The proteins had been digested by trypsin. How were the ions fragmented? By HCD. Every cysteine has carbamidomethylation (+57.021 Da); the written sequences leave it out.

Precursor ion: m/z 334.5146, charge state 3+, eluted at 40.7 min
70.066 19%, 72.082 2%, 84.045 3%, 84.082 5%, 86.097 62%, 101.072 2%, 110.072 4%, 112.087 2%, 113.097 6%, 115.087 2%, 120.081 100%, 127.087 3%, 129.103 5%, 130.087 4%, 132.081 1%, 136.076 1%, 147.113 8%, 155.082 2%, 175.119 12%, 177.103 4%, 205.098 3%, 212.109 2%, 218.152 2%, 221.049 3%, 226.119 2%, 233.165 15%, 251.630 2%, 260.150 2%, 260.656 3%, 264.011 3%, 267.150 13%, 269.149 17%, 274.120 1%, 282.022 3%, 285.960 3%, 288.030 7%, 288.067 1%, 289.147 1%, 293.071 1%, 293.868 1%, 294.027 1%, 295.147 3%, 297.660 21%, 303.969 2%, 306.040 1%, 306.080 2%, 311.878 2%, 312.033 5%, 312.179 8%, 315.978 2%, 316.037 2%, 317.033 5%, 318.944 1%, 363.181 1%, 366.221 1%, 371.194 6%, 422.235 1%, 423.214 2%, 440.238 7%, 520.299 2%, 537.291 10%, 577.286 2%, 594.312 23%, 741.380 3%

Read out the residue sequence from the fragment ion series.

The neutral mass is 1000.522 Da for the 3+ precursor at m/z 334.5146.

y ladder as read from the C-terminus, with water plus a proton (19.018) as the base:
y1 175.119: +156.101 = R
y2 312.179: +137.060 = H
y3 440.238: +128.059 = Q
y4 537.291: +97.053 = P
y5 594.312: +57.021 = G
y6 741.380: +147.068 = F
Difference between MH+ and the last y ion: 260.15 = a gap that fits F + L/I (order open)

These singly charged ions give only part of the sequence: <gap 260.15>FGPQHR.

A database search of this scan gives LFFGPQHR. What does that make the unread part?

Gap 260.15 -> LF (260.152)
The peptide's calculated mass is 1000.524 Da.

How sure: 0.99
Marked peaks: [(70.07, "imm P"), (84.05, "imm Q-NH3"), (86.10, "imm L/I"), (101.07, "imm Q"), (110.07, "imm H"), (112.09, "imm R-NH3"), (120.08, "imm F"), (127.09, "internal-GP-CO"), (155.08, "internal-GP"), (175.12, "y1"), (177.10, "internal-FG-CO"), (205.10, "internal-FG"), (212.11, "y3-NH3++"), (226.12, "internal-PQ"), (233.17, "a2"), (267.15, "internal-FF-CO"), (269.15, "y4++"), (289.15, "y5-NH3++"), (295.15, "internal-FF"), (297.66, "y5++"), (312.18, "y2"), (363.18, "internal-PQH"), (371.19, "y6++"), (423.21, "y3-NH3"), (440.24, "y3"), (537.29, "y4"), (577.29, "y5-NH3"), (594.31, "y5"), (741.38, "y6")]